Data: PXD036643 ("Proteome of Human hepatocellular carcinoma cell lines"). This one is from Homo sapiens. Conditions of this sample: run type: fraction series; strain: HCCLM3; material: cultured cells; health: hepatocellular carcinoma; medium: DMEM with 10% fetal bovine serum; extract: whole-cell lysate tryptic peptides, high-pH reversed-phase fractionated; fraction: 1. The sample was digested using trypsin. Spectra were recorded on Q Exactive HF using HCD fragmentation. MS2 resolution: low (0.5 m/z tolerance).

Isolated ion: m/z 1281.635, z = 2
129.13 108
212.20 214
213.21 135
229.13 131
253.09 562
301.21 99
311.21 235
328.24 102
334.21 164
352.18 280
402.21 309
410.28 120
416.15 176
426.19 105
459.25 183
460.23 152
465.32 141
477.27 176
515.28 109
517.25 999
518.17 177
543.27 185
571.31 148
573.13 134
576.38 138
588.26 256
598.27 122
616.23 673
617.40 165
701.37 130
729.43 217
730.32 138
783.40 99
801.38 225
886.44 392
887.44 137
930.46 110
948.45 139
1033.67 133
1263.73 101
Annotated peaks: 477.27: y4, 576.38: y5 +V, 886.44: y8 +PNV, 1033.67: y9 +F, 1263.73: y11 +TE, 402.21: b3 +TYH, 517.25: b4 +D, 616.23: b5 +V, 729.43: b6 +I, 129.13: y1-H2O, 459.25: y4-H2O, 598.27: b5-H2O, 588.26: a5, 701.37: a6, 518.17: b4 M+1, 617.40: b5 M+1, 887.44: y8 M+1
Leading candidate: TYHDVIPISC[Carbamidomethyl]LTEFPNVVQMAK
Chance of being right: 90%
Competing matches: none
Mods: carbamidomethylation on C10
Chemical formula: C115H180N28O34S2
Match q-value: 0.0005
Source protein: Rap1 GTPase-activating protein 1 (RAP1GAP, P47736)
Location: 137-158
Precursor neutral mass: 2561.255 Da
Order taken from the database: T1-H3, P7-L11, T12-E13, P15-V17, Q19-K22